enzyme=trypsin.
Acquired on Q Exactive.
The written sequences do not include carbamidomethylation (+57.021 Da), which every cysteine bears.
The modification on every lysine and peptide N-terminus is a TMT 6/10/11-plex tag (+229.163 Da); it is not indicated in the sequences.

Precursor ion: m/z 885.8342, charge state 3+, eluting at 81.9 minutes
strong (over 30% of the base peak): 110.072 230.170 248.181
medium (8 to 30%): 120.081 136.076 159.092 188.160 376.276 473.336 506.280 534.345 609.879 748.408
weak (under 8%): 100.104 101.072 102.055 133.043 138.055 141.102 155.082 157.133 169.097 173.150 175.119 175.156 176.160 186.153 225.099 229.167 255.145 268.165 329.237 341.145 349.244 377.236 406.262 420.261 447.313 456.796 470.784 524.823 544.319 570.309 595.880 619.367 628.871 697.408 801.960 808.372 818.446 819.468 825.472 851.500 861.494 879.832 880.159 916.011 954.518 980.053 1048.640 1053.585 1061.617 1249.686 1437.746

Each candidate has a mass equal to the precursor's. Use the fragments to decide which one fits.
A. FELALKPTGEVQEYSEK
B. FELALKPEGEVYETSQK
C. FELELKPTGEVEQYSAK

Selected: C, FELELKPTGEVEQYSAK. Number of matched b and y ions: 4 for A, 4 for B and 18 for C.

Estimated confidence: 99%
Interpreted peaks: 230.170: intact tag, 376.276: y1, 136.076: imm Y, 120.081: imm F, 609.879: b6^2, 748.408: b4, 534.345: y3, 506.280: b2, 447.313: y2, 801.960: b10^2, 697.408: y4, 1437.746: y11, 954.518: y6, 880.159: prec-17^3, 377.236: b1, 861.494: b5, 825.472: y5, 916.011: b12^2, 101.072: imm Q, 851.500: b11^2, 619.367: b3, 980.053: b13^2, 102.055: imm E, 349.244: a1, 879.832: prec-18^3, 1053.585: y7